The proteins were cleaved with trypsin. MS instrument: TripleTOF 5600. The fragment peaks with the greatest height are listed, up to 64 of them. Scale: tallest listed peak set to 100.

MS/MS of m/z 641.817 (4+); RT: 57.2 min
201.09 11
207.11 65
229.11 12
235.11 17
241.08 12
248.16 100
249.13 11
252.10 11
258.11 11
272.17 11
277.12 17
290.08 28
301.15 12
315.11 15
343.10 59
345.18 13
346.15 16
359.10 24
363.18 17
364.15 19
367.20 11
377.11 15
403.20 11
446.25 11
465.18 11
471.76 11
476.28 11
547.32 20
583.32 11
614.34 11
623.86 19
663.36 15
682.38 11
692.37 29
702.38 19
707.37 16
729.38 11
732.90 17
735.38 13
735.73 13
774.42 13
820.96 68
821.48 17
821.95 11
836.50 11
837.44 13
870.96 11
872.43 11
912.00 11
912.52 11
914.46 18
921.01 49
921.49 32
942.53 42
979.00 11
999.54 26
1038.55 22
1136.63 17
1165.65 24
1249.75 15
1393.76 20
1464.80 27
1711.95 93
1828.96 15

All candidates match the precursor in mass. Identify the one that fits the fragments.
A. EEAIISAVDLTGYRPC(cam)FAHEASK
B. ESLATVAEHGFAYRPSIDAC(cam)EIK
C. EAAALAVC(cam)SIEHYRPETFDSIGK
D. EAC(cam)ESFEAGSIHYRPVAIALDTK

(D)

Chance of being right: 0.99
Annotated peaks:
b2: 201.09
y2: 248.16
b3-18: 343.10
y3-18: 345.18
internal C(cam)ES-18: 359.10
y3: 363.18
internal C(cam)ES: 377.11
y5: 547.32
y17(3+): 614.34
y11(2+): 623.86
y18(3+): 663.36
y19(3+): 692.37
y20(3+): 735.38
y15(2+): 820.96
y17-18(2+): 912.00
y17(2+): 921.01
y16: 1711.95